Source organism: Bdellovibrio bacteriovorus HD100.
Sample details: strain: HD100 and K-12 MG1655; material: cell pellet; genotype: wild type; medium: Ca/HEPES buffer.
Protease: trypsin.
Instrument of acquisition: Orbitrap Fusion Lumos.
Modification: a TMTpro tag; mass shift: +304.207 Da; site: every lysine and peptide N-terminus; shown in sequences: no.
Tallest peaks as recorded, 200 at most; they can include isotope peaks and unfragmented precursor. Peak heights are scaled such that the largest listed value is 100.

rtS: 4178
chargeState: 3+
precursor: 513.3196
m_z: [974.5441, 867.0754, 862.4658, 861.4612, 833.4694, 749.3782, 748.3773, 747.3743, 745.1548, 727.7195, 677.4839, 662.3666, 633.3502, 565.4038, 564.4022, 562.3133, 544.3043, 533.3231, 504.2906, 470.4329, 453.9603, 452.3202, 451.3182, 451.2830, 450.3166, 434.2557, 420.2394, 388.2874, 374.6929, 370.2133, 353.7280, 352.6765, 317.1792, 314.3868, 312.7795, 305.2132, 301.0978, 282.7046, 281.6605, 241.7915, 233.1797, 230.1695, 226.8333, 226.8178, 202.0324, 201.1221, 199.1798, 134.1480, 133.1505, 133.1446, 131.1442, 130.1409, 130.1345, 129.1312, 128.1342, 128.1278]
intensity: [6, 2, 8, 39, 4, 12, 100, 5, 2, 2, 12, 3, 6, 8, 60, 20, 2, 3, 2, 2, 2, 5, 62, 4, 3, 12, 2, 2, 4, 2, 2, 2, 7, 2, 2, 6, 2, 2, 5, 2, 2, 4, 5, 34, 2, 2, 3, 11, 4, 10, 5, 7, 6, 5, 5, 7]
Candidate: EQADLLLK
Posterior probability: 0.99
Formula: C57[13C]14H122N12[15N]4O20
Monoisotopic mass: 1536.9372 Da
Precursor mass error: -0.2 ppm
Share of listed intensity explained: 79%
Bond coverage: 7 of 7
Protein: Transcription termination/antitermination protein NusA (nusA, Q6MMS7)
Species: Bdellovibrio bacteriovorus
Peak annotations: [(128.1278, "reporter"), (128.1342, "reporter"), (129.1312, "reporter"), (130.1345, "reporter"), (130.1409, "reporter"), (131.1442, "reporter"), (133.1446, "reporter"), (133.1505, "reporter"), (134.1480, "reporter"), (282.7046, "y2 2+"), (305.2132, "intact tag"), (434.2557, "b1"), (451.3182, "y1"), (452.3202, "y1 13C"), (544.3043, "b2-H2O"), (562.3133, "b2"), (564.4022, "y2"), (565.4038, "y2 13C"), (633.3502, "b3"), (677.4839, "y3"), (748.3773, "b4"), (749.3782, "b4 13C"), (833.4694, "a5"), (861.4612, "b5"), (862.4658, "b5 13C"), (974.5441, "b6")]